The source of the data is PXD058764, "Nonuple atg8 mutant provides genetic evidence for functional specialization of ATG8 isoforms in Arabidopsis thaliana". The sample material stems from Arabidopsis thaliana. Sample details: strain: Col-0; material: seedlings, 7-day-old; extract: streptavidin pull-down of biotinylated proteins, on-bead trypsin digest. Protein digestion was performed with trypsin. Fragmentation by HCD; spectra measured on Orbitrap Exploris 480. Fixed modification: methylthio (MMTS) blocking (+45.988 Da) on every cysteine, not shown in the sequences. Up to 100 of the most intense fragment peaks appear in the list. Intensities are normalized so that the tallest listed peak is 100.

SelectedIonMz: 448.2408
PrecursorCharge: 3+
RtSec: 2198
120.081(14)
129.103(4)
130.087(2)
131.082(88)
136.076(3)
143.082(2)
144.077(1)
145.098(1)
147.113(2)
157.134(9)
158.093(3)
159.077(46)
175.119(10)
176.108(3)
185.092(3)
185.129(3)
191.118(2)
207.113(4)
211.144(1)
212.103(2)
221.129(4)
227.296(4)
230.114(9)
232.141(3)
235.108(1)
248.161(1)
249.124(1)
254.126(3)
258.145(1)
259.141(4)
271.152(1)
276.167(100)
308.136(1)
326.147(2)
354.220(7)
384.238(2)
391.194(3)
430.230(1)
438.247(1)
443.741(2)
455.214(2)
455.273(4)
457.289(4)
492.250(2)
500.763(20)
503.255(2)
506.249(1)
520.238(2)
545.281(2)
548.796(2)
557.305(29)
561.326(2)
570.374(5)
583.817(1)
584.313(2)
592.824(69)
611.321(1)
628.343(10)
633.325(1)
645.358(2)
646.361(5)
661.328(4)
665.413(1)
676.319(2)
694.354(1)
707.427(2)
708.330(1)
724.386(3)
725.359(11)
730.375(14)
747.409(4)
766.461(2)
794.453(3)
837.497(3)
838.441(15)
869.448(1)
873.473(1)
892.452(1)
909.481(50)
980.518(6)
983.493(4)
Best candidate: SAALNRPLEDTR
Match probability: 99%
Close rivals: none
Modifications: none; Formula: C55H95N19O20; Bonds covered: 11 of 11; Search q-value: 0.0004; Measured neutral mass: 1341.701 Da; Cleavage: one end was not made by the enzyme
Ions assigned: a2 131.082 | AA internal 143.082 | AL-CO internal 157.134 | y1-NH3 158.093 | b2 159.077 | y1 175.119 | AL internal 185.129 | PL internal 211.144 | b3-H2O 212.103 | b3 230.114 | y2-NH3 259.141 | NR internal 271.152 | y2 276.167 | LNR internal 384.238 | y3 391.194 | y7^2 443.741 | PLED internal 455.214 | ALNR internal 455.273 | y8-NH3^2 492.250 | y8^2 500.763 | y4 520.238 | y9-NH3^2 548.796 | y9^2 557.305 | y10-H2O^2 583.817 | y10-NH3^2 584.313 | y10^2 592.824 | y11^2 628.343 | y5 633.325 | y6 730.375 | y7-NH3 869.448 | y8-NH3 983.493